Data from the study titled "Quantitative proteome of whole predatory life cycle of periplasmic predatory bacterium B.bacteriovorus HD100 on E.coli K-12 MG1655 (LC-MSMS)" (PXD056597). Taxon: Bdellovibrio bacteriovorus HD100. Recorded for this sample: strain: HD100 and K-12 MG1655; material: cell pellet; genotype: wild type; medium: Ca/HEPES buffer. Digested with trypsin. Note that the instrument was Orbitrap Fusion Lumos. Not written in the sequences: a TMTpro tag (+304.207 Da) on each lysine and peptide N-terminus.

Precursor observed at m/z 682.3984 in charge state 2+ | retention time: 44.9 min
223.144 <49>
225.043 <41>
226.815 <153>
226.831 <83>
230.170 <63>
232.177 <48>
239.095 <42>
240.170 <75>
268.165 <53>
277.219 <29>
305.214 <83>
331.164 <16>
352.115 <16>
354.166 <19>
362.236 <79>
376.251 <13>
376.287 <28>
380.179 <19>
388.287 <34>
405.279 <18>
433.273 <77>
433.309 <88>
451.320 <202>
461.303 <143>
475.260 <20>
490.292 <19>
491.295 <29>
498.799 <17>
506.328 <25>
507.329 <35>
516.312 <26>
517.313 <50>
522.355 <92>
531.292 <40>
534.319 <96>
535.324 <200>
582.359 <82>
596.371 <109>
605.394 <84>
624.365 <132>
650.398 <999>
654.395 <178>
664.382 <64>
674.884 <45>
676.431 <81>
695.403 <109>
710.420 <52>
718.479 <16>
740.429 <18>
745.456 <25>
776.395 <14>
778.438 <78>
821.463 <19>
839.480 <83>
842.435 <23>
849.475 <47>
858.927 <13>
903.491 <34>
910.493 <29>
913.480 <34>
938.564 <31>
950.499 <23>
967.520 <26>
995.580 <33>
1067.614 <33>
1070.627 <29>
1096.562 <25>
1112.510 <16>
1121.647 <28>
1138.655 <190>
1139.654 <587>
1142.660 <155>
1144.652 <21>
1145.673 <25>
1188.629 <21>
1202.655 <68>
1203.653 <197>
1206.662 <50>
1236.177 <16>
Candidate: GVYAM[Oxidation]AK
How sure: confident
Elemental formula: C49[13C]14H104N10[15N]4O16S | Precursor mass error: -0.3 ppm | Matched intensity: 41% | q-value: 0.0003 | Source protein: Uncharacterized protein (Bd1327, Q6MND1) | Residues: 181-187 | Measured neutral mass: 1362.782 Da | Order taken from the database: none
Peak labels: [(451.320, "y1"), (522.355, "y2"), (740.429, "y4"), (903.491, "y5"), (362.236, "b1"), (461.303, "b2"), (624.365, "b3"), (695.403, "b4"), (842.435, "b5"), (913.480, "b6"), (605.394, "y3-CH4SO"), (676.431, "y4-CH4SO"), (938.564, "y6-CH4SO"), (778.438, "b5-CH4SO"), (849.475, "b6-CH4SO"), (433.309, "a2"), (596.371, "a3"), (650.398, "precursor-CH4SO++"), (305.214, "cleaved tag")]